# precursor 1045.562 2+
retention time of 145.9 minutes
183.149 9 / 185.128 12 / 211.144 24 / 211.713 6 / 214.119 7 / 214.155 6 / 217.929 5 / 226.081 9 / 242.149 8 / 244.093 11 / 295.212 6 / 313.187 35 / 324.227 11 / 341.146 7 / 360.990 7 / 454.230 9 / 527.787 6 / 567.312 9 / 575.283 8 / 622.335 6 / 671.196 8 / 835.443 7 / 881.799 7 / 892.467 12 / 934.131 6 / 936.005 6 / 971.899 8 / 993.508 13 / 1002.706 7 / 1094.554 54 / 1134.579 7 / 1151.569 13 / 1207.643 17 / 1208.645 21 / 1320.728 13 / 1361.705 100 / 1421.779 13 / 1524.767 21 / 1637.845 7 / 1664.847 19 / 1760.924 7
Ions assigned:
y10	1094.554
b3	313.187
y11 13C	1208.645
y15	1664.847
y11	1207.643
y13	1421.779
y12	1320.728
y9	993.508
b2	185.128
y8	892.467
y16-NH3	1760.924
y7	835.443
Possible sequences:
* AIQINETLLTTGNGYLNVR - 0.99
Protein match: Glycosyl hydrolase, family 65 (CT0838, Q8KE52)
Position in protein: 40-58
Organism: Chlorobaculum tepidum
Observed mass: 2089.109 Da
Order taken from the database: A1-I2, N5-E6, N13-R19
Likely co-fragmented peptide: NEPLLYPLGPETGIGYTTR (2+, m/z 1046.04): b2 244.093, b3 341.146, b4 454.230, b5 567.312, y11 1151.569, y13 1361.705, y14 1524.767, y15 1637.845

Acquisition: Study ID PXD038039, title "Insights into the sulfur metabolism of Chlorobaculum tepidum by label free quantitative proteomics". The biological source of the sample is Chlorobaculum tepidum TLS. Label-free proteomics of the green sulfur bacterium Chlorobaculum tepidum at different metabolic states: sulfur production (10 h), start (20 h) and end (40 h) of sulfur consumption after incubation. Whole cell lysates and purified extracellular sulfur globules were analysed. Sample conditions: material: whole cell lysate; time: 20 hours post incubation. Proteins were proteolysed with trypsin. Fragmentation used: HCD.